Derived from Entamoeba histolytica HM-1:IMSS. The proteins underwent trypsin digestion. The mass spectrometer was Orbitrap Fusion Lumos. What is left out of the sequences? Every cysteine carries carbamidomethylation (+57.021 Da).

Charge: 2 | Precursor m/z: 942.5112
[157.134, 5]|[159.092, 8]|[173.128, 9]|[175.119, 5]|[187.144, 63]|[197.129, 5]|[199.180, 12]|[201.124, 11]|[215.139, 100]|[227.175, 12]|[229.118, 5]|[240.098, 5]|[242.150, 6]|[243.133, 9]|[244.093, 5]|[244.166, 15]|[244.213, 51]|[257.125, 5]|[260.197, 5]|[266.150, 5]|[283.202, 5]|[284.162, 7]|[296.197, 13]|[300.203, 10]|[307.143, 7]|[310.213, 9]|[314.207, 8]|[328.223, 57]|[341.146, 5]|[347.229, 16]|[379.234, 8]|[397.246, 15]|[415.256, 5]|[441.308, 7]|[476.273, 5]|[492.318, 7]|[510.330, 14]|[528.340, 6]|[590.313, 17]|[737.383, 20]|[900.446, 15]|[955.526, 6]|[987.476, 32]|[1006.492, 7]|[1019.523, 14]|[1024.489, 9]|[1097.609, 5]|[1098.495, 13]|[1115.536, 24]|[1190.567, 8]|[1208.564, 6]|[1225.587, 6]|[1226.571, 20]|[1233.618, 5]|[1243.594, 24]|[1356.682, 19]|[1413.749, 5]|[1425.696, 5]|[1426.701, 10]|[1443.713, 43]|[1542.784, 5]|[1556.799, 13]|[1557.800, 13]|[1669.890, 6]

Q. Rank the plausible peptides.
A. TILLSLQQSYFNESLK [0.99]

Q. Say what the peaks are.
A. LS-CO internal (173.128), a2 (187.144), b2-H2O (197.129), IL-CO internal (199.180), LS internal (201.124), b2 (215.139), IL internal (227.175), LQ internal (242.150), NE internal (244.093), QQ internal (257.125), y2 (260.197), LLS-H2O internal (296.197), b3-H2O (310.213), LLS internal (314.207), b3 (328.223), y3 (347.229), b4 (441.308), y4 (476.273), b5-H2O (510.330), b5 (528.340), y5 (590.313), y6 (737.383), y7 (900.446), y8 (987.476), y9 (1115.536), y10-H2O (1225.587), y10-NH3 (1226.571), y10 (1243.594), y11 (1356.682), y12-H2O (1425.696), y12 (1443.713), y13 (1556.799), y13 iso1 (1557.800), y14 (1669.890)

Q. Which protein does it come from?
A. Rap/Ran GTPase activating protein, putative (EHI_139960, C4M954), residues 365 to 380.

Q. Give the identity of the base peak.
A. Assignment for m/z 215.139: b2, i.e. the first 2 residues (TI), charge 1+.

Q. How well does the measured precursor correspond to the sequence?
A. Theory gives m/z 942.5093; the error is then +2.0 ppm.

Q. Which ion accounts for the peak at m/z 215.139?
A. You are looking at b2 at m/z 215.139, which corresponds to the first 2 residues (TI), charge 1+.